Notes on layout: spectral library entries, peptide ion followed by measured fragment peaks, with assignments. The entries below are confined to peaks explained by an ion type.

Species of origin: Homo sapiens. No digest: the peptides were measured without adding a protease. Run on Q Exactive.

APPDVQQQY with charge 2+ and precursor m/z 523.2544
Mz: 136.076; h: 60; annotation: immonium Y
Mz: 141.102; h: 40; annotation: a2
Mz: 169.097; h: 31; annotation: b2
Mz: 182.081; h: 69; annotation: y1
Mz: 213.088; h: 12; annotation: int PD
Mz: 257.125; h: 14; annotation: int QQ
Mz: 292.129; h: 26; annotation: y2-H2O
Mz: 293.111; h: 38; annotation: y2-NH3
Mz: 310.140; h: 40; annotation: y2
Mz: 312.156; h: 12; annotation: int PDV
Mz: 381.174; h: 21; annotation: b4
Mz: 409.209; h: 37; annotation: int PPDV
Mz: 420.188; h: 9; annotation: y3-H2O
Mz: 421.174; h: 10; annotation: y3-NH3
Mz: 440.214; h: 12; annotation: int PDVQ
Mz: 452.251; h: 27; annotation: a5
Mz: 480.244; h: 84; annotation: b5
Mz: 537.267; h: 35; annotation: int PPDVQ
Mz: 548.244; h: 7; annotation: y4-H2O
Mz: 568.274; h: 12; annotation: int PDVQQ
Mz: 580.310; h: 23; annotation: a6
Mz: 591.280; h: 8; annotation: b6-NH3
Mz: 608.304; h: 100; annotation: b6
Mz: 665.320; h: 20; annotation: y5
Mz: 696.327; h: 9; annotation: int PDVQQQ
Mz: 708.367; h: 14; annotation: a7
Mz: 736.365; h: 44; annotation: b7
Mz: 836.427; h: 14; annotation: a8
Mz: 847.394; h: 9; annotation: b8-NH3
Mz: 864.421; h: 29; annotation: b8
Mz: 877.407; h: 10; annotation: y7
How sure: almost certain

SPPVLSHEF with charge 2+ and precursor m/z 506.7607
Mz: 157.097; h: 75; annotation: a2
Mz: 185.092; h: 31; annotation: b2
Mz: 277.117; h: 10; annotation: y2-H2O
Mz: 282.146; h: 7; annotation: b3
Mz: 354.142; h: 8; annotation: int SHE
Mz: 414.717; h: 7; annotation: y7++
Mz: 432.186; h: 22; annotation: y3
Mz: 467.224; h: 7; annotation: int LSHE
Mz: 519.215; h: 17; annotation: y4
Mz: 534.304; h: 15; annotation: int PVLSH
Mz: 632.301; h: 17; annotation: y5
Mz: 663.347; h: 34; annotation: int PVLSHE
Mz: 731.372; h: 12; annotation: y6
Mz: 828.423; h: 100; annotation: y7
Mz: 925.469; h: 28; annotation: y8
How sure: almost certain

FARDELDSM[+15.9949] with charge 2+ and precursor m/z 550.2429
Mz: 120.078; h: 11; annotation: immonium F
Mz: 166.053; h: 32; annotation: y1
Mz: 189.087; h: 10; annotation: y2-CH4SO
Mz: 191.118; h: 2; annotation: a2
Mz: 235.075; h: 4; annotation: y2-H2O
Mz: 253.085; h: 21; annotation: y2
Mz: 350.102; h: 6; annotation: y3-H2O
Mz: 368.111; h: 2; annotation: y3
Mz: 375.215; h: 3; annotation: b3
Mz: 490.240; h: 4; annotation: b4
Mz: 591.289; h: 6; annotation: a5
Mz: 619.282; h: 28; annotation: b5
Mz: 704.372; h: 6; annotation: a6
Mz: 732.365; h: 23; annotation: b6
Mz: 847.393; h: 100; annotation: b7
Mz: 881.364; h: 3; annotation: y7
Mz: 906.431; h: 5; annotation: a8
Mz: 916.414; h: 12; annotation: b8-H2O
Mz: 934.428; h: 31; annotation: b8
Mz: 952.401; h: 3; annotation: y8
How sure: almost certain

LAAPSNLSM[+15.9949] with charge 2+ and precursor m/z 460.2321
Mz: 157.134; h: 44; annotation: a2
Mz: 166.053; h: 100; annotation: y1
Mz: 185.128; h: 94; annotation: b2
Mz: 189.087; h: 25; annotation: y2-CH4SO
Mz: 235.075; h: 13; annotation: y2-H2O
Mz: 253.085; h: 72; annotation: y2
Mz: 256.166; h: 17; annotation: b3
Mz: 281.125; h: 9; annotation: int PSN-H2O
Mz: 299.135; h: 49; annotation: int PSN
Mz: 366.172; h: 7; annotation: y3
Mz: 370.173; h: 7; annotation: int APSN
Mz: 412.218; h: 39; annotation: int PSNL
Mz: 499.249; h: 11; annotation: int PSNLS
Mz: 537.266; h: 11; annotation: b6-NH3
Mz: 554.289; h: 23; annotation: b6
Mz: 646.285; h: 12; annotation: y6-H2O
Mz: 664.296; h: 35; annotation: y6
Mz: 667.376; h: 8; annotation: b7
How sure: almost certain